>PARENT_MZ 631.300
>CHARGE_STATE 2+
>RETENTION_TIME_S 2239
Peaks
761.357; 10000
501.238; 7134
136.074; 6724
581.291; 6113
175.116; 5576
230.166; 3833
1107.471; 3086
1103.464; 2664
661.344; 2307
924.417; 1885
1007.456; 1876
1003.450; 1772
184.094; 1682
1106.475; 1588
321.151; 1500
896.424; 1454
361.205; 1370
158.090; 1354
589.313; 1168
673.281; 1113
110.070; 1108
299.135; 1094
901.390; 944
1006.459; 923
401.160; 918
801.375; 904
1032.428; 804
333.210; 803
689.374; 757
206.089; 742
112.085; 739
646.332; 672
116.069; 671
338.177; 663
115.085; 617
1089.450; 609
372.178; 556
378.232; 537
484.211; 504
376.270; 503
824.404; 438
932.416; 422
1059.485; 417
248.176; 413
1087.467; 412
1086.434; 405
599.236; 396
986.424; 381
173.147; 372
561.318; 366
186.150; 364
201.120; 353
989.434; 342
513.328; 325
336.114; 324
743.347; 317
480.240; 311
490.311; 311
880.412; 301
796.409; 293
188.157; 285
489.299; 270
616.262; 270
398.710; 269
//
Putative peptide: [+229.1629]-MK[+100.0160]GDYYR [probable, 90%]
Theoretical neutral mass: 1260.6012 Da
Explained intensity: 58%
Backbone bonds with an ion: 6 of 6
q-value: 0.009
Explained peaks:
- imm(R-NH3), 112.085
- imm(Y), 136.074
- y1-NH3, 158.090
- y1, 175.116
- whole tag, 230.166
- y2-NH3, 321.151
- a1, 333.210
- int(GDY), 336.114
- y2, 338.177
- b1, 361.205
- b4-H2O(2+), 372.178
- int(K[+100.0160]GD), 401.160
- y3-NH3, 484.211
- y3, 501.238
- a2, 561.318
- b2, 589.313
- y4-NH3, 599.236
- y4, 616.262
- b3, 646.332
- y5, 673.281
- b4-H2O, 743.347
- b4, 761.357
- a5, 896.424
- y6, 901.390
- b5, 924.417

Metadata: Sample organism: Mus musculus. Proteins were subjected to digestion with trypsin. Acquired on Orbitrap Exploris 240 with HCD.